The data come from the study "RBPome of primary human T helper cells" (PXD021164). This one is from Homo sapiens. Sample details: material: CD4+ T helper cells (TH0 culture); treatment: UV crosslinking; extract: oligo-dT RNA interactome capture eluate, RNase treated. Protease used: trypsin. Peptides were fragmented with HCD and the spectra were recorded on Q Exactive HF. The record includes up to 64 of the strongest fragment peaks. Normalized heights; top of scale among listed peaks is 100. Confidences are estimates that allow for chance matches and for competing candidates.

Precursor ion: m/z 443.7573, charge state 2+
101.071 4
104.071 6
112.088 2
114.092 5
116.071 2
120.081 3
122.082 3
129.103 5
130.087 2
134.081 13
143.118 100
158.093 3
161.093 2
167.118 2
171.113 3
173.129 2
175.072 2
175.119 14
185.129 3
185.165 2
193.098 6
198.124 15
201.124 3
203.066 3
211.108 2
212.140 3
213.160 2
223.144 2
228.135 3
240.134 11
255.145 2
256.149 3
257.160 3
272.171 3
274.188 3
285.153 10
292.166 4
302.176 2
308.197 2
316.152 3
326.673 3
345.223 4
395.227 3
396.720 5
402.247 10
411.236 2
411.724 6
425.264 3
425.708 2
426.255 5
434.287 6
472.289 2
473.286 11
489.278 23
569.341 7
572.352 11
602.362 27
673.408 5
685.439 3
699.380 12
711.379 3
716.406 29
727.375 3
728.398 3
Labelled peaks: 175.12: y1, 274.19: y2, 402.25: y3, 489.28: y4, 602.36: y5, 716.41: y6, 171.11: b1, 285.15: b2, 158.09: y1-NH3, 699.38: y6-NH3, 143.12: a1, 257.16: a2, 173.13: int(LS-CO), 201.12: int(LS), 228.14: int(NL), 101.07: immonium Q, 112.09: immonium R-NH3
Top candidate: [+57.0215]-LNLSQVR
Estimated probability: 90%
Other contenders: none
Monoisotopic mass: 885.5032 Da
Precursor error: -3.6 ppm
Share of listed intensity explained: 56%
Bonds covered: 6 of 6
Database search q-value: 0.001
Source protein: ATP-dependent RNA helicase DDX1 (DDX1, Q92499)
Position in protein: 359-365
Species: Homo sapiens
Residues the ladder does not order: none